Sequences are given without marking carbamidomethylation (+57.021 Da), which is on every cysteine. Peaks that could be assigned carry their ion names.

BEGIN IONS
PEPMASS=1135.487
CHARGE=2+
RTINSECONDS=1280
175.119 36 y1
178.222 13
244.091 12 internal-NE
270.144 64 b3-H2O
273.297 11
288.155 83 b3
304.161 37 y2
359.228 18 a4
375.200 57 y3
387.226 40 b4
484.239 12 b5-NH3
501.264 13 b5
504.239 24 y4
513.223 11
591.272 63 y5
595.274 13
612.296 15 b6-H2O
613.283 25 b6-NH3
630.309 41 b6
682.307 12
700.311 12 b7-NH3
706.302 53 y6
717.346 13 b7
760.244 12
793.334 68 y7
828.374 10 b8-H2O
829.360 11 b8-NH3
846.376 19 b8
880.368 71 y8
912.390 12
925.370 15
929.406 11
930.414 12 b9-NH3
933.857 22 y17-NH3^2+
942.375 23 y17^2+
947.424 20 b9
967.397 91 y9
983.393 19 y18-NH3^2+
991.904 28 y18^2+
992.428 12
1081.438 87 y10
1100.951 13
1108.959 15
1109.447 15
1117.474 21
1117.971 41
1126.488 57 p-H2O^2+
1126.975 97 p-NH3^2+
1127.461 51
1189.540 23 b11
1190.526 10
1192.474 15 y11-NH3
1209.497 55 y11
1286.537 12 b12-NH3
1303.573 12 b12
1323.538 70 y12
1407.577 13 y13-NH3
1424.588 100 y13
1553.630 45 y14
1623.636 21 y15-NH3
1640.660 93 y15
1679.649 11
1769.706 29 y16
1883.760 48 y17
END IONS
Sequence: SSLVNESETNQNSSSDSEAER 0.99
Modifications: none; Formula: C86H140N28O44; Matched intensity: 86%; Precursor neutral mass: 2268.959 Da; Order not shown by the fragments: S1-L3

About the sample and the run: Sample conditions: run type: standard. Dissociation method: HCD. Sample: chemically synthesised peptides.